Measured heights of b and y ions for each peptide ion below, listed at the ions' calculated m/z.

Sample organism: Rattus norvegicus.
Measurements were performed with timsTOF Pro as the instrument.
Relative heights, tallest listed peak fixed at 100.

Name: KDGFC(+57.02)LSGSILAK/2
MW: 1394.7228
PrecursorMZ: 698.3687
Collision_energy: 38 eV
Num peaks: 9
331.234 95 y_3
608.250 29 b_5
675.404 65 y_7
788.488 60 y_8
952.419 100 b_9
1065.503 29 b_10
1152.608 58 y_11
1178.587 78 b_11
1267.635 58 y_12

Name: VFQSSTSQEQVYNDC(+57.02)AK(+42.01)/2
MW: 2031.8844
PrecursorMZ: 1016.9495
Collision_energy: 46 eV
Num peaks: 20
260.160 100 y_2
375.203 25 b_3
420.191 33 y_3
535.218 46 y_4
649.261 29 y_5
650.314 25 b_6
737.346 33 b_7
812.324 60 y_6
865.405 17 b_8
911.393 37 y_7
994.448 28 b_9
1039.451 32 y_8
1122.506 23 b_10
1168.494 11 y_9
1221.575 24 b_11
1296.552 14 y_10
1383.584 20 y_11
1384.638 5 b_12
1571.664 21 y_13
1658.696 12 y_14

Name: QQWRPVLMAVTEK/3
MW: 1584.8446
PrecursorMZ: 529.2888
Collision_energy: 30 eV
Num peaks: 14
276.155 45 y_2
339.678 43 y_6²⁺
377.203 100 y_3
398.217 53 b_6²⁺
494.281 49 y_9²⁺
547.309 37 y_5
572.331 94 y_10²⁺
665.371 56 y_11²⁺
678.349 53 y_6
696.358 8 b_5
791.433 24 y_7
795.426 26 b_6
908.510 48 b_7
987.554 42 y_9

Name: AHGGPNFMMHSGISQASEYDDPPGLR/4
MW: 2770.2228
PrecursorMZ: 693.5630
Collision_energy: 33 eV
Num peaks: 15
209.103 72 b_2
345.224 57 y_3
534.242 44 b_6
539.330 75 y_5
610.283 51 y_11²⁺
612.755 75 b_12²⁺
654.357 53 y_6
681.310 61 b_7
712.814 24 b_14²⁺
769.384 33 y_7
812.361 100 b_16²⁺
920.399 78 b_18²⁺
932.447 53 y_8
1061.490 25 y_9
1116.957 61 b_21²⁺

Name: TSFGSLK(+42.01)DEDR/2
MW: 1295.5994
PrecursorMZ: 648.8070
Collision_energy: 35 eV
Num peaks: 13
290.146 19 y_2
393.177 30 b_4
419.188 25 y_3
480.209 37 b_5
534.215 45 y_4
593.293 20 b_6
704.321 100 y_5
763.398 21 b_7
817.405 43 y_6
904.437 52 y_7
961.458 81 y_8
1108.527 44 y_9
1195.559 19 y_10

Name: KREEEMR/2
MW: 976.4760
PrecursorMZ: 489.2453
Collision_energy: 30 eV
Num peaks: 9
306.159 82 y_2
414.246 23 b_3
435.202 34 y_3
543.289 63 b_4
564.245 15 y_4
672.331 100 b_5
693.287 39 y_5
803.372 42 b_6
849.388 53 y_6

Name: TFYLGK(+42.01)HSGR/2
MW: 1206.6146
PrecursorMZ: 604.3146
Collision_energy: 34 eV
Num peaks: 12
232.140 22 y_2
249.123 27 b_2
319.172 18 y_3
412.187 29 b_3
456.231 20 y_4
582.292 24 b_5
626.337 14 y_5
683.358 100 y_6
796.442 59 y_7
889.457 7 b_7
959.506 37 y_8
1106.574 7 y_9

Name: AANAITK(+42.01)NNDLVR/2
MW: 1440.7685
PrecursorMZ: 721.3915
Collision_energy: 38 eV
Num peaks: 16
257.124 43 b_3
274.187 18 y_2
328.162 67 b_4
387.271 56 y_3
441.246 16 b_5
502.298 31 y_4
542.293 28 b_6
616.341 23 y_5
712.399 27 b_7
730.384 52 y_6
900.490 31 y_7
1001.537 100 y_8
1055.512 27 b_10
1114.621 53 y_9
1185.659 20 y_10
1299.702 33 y_11

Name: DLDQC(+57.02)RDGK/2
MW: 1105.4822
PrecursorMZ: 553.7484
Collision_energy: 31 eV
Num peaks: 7
475.262 51 y_4
635.293 43 y_5
763.352 56 y_6
788.336 100 b_6
878.378 50 y_7
903.362 53 b_7
960.384 34 b_8

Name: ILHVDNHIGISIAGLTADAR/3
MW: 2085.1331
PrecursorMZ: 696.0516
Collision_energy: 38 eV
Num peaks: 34
227.175 58 b_2
246.156 77 y_2
364.234 69 b_3
415.219 60 b_7²⁺
432.220 7 y_4
463.303 8 b_4
500.272 45 b_9²⁺
533.268 28 y_5
556.814 80 b_10²⁺
578.330 46 b_5
600.330 62 b_11²⁺
629.362 60 y_13²⁺
646.352 7 y_6
656.872 48 b_12²⁺
692.373 29 b_6
692.391 32 b_13²⁺
703.373 19 y_7
720.902 53 b_14²⁺
774.410 100 y_8
777.444 45 b_15²⁺
812.426 77 y_16²⁺
829.432 40 b_7
861.960 37 y_17²⁺
863.486 55 b_17²⁺
887.495 47 y_9
942.516 44 b_8
956.518 29 b_19²⁺
974.527 40 y_10
999.537 29 b_9
1087.611 29 y_11
1112.621 41 b_10
1144.632 37 y_12
1199.653 35 b_11
1440.796 17 b_14

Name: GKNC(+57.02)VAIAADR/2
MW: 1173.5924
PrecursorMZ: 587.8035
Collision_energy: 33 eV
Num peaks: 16
290.146 21 y_2
300.167 13 b_3
361.183 8 y_3
432.220 19 y_4
460.197 25 b_4
545.304 12 y_5
559.266 17 b_5
616.341 100 y_6
630.303 19 b_6
715.410 40 y_7
743.387 12 b_7
814.424 3 b_8
875.440 23 y_8
885.461 10 b_9
989.483 48 y_9
1000.488 6 b_10

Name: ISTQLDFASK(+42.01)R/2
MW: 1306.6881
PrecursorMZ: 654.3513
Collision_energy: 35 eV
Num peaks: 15
302.171 35 b_3
345.224 30 y_2
430.230 59 b_4
432.257 25 y_3
503.294 27 y_4
543.314 8 b_5
650.362 78 y_5
658.341 15 b_6
765.389 100 y_6
805.409 22 b_7
876.446 14 b_8
878.473 79 y_7
1006.532 23 y_8
1107.579 18 y_9
1194.611 22 y_10

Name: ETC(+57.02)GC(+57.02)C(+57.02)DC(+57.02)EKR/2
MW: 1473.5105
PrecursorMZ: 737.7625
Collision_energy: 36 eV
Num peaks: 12
231.098 57 b_2
303.214 23 y_2
432.257 57 y_3
448.150 66 b_4
592.287 97 y_4
608.180 11 b_5
707.314 21 y_5
867.345 12 y_6
1027.375 34 y_7
1084.397 100 y_8
1172.311 43 b_9
1244.427 11 y_9